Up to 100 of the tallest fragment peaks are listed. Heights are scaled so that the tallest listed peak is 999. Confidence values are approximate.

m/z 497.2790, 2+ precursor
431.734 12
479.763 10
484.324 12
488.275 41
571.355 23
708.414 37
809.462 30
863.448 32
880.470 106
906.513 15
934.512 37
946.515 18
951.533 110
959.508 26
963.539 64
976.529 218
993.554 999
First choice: SPTHSPRVL
Match confidence: probable
Elemental formula: C43H72N14O13
Theoretical neutral mass: 992.5403 Da
Intensity explained: 9%
Backbone bonds with an ion: 6 of 8
Protein's organism: Homo sapiens
Order not fixed by the main ion series: P6-V8
Identified fragments: precursor-H2O++ at 488.275; y6 at 708.414; y7 at 809.462; y5 at 571.355; y8 at 906.513; b8++ at 431.734; y4 at 484.324

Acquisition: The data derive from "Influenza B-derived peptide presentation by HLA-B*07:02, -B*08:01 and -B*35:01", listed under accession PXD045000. The sample is from Homo sapiens. Sample details: strain: C1R.B*07:02; material: B-lymphoblastoid cells; genotype: transfected with HLA-B*07:02; treatment: uninfected; extract: HLA class I peptides immunopurified with W6/32 antibody; fraction: pool 9. Protease digestion: not performed. Acquisition was done on Q Exactive.